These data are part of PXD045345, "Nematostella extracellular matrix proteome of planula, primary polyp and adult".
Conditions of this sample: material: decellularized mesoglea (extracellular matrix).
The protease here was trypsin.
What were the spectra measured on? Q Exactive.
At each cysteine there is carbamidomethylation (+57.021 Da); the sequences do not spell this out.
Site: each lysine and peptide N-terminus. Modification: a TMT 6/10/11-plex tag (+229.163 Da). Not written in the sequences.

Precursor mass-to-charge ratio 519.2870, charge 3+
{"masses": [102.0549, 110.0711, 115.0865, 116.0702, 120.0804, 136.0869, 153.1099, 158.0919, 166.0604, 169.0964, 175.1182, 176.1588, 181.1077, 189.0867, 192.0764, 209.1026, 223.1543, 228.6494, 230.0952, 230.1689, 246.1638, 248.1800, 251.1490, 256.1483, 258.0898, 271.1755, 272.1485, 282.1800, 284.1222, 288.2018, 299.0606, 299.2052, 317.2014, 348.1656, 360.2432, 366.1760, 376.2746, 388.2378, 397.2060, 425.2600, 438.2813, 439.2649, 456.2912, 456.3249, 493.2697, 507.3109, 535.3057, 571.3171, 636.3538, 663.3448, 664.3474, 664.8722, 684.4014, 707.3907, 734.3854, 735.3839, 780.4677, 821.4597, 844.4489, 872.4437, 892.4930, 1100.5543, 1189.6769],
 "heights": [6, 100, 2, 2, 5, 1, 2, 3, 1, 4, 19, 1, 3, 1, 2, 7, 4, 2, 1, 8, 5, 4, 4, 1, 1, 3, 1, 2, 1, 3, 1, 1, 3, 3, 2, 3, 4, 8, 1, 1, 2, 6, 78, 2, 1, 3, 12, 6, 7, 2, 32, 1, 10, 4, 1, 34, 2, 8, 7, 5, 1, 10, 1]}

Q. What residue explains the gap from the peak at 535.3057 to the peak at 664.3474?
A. The spacing comes out at 129.0417. That corresponds to glutamate (E), residue mass 129.0426.

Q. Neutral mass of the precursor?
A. Mass (neutral) 1554.839 Da, computed as (m/z − 1.00728) × 3.

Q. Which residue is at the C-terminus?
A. That is arginine (R).

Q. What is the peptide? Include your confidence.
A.
1. SAFEAHLDPAIR - 0.99

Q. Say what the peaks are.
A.
  102.0549 imm E
  110.0711 imm H
  120.0804 imm F
  158.0919 y1-17
  169.0964 int. PA
  175.1182 y1
  181.1077 int. AH-28
  209.1026 int. AH
  223.1543 int. HL-28
  228.6494 y4^2
  230.1689 cleaved tag
  251.1490 int. HL
  271.1755 y2-17
  282.1800 int. PAI
  284.1222 int. DPA
  288.2018 y2
  317.2014 b1
  360.2432 a2
  366.1760 int. HLD
  388.2378 b2
  397.2060 int. LDPA
  438.2813 y4-18
  439.2649 y4-17
  456.2912 y4
  493.2697 b7^2
  507.3109 a3
  535.3057 b3
  571.3171 y5
  636.3538 a4
  664.3474 b4
  684.4014 y6
  707.3907 a5
  735.3839 b5
  821.4597 y7
  844.4489 a6
  872.4437 b6
  892.4930 y8
  1100.5543 b8

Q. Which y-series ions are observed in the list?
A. y1, y2, y4, y5, y6, y7 and y8.